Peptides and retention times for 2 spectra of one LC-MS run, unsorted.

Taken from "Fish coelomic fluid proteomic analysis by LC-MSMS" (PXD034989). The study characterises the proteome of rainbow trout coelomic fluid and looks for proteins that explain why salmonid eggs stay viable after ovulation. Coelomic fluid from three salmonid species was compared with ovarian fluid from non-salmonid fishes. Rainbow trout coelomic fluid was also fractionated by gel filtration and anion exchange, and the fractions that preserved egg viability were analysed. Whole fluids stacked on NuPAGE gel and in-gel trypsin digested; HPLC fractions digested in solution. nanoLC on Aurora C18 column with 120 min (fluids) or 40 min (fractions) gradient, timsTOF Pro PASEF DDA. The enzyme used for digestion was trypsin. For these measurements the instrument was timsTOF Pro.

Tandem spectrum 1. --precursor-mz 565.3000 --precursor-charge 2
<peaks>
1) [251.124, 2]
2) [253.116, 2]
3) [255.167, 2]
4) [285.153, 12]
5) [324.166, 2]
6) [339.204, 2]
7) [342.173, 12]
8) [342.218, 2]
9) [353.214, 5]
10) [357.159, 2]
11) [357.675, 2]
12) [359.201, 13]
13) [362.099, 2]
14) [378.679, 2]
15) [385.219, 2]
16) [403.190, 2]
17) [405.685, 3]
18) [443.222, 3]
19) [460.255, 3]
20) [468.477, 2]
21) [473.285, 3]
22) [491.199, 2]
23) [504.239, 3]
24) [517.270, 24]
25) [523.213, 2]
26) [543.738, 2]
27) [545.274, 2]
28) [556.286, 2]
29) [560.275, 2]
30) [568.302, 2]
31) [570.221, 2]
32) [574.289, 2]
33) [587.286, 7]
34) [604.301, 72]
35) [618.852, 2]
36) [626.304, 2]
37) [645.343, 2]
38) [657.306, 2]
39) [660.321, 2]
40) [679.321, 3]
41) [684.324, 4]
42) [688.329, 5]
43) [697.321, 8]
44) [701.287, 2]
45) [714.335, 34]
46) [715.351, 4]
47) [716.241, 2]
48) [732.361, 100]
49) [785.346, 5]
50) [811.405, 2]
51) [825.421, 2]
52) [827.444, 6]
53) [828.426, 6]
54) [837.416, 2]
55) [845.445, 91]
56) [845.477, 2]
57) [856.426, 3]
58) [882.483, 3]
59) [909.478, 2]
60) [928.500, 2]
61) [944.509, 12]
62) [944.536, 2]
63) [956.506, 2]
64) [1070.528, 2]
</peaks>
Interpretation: ANVLQSGTPSR
Probability correct: 99%
Peak labels: 359.201 -> y3, 460.255 -> y4, 517.270 -> y5, 604.301 -> y6, 732.361 -> y7, 845.445 -> y8, 944.509 -> y9, 285.153 -> b3, 342.173 -> y3-NH3, 443.222 -> y4-NH3, 357.675 -> y7-H2O^2, 827.444 -> y8-H2O, 828.426 -> y8-NH3, 556.286 -> precursor-H2O^2
Eluted at 17.1 min

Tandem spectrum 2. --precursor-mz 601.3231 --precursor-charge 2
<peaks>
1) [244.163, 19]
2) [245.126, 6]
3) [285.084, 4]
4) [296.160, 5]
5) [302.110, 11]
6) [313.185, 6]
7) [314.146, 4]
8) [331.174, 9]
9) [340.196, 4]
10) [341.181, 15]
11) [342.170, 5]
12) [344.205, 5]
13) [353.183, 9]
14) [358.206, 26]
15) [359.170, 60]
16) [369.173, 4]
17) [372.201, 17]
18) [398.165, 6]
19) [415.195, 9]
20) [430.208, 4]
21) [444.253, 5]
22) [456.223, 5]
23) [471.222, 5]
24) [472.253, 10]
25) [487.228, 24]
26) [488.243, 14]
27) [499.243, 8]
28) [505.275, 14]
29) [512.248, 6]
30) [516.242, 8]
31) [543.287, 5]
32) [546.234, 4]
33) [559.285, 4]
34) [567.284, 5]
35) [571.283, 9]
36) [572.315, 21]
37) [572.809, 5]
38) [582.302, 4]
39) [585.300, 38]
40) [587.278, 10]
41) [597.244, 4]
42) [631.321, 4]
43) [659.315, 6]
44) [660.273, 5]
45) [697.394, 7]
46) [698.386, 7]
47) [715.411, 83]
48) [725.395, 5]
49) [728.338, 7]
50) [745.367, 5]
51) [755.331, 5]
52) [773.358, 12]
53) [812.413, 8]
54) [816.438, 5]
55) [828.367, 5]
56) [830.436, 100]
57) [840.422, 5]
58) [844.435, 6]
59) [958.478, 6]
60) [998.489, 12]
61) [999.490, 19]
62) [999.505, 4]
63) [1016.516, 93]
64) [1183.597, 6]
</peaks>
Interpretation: GKWDLPFNPK
Probability correct: 98%
Peak labels: 244.163 -> y2, 358.206 -> y3, 505.275 -> y4, 715.411 -> y6, 830.436 -> y7, 1016.516 -> y8, 572.809 -> y9^2, 372.201 -> b3, 487.228 -> b4, 844.435 -> b7, 958.478 -> b8, 340.196 -> y3-H2O, 341.181 -> y3-NH3, 488.243 -> y4-NH3, 585.300 -> y5-NH3, 698.386 -> y6-NH3, 999.490 -> y8-NH3, 582.302 -> b5-H2O, 344.205 -> a3, 816.438 -> a7, 245.126 -> internal PF, 302.110 -> internal WD, 359.170 -> internal PFN, 415.195 -> internal WDL, 430.208 -> internal KWD, 456.223 -> internal PFNP, 472.253 -> internal LPFN, 512.248 -> internal WDLP, 543.287 -> internal KWDL
Eluted at 52.1 min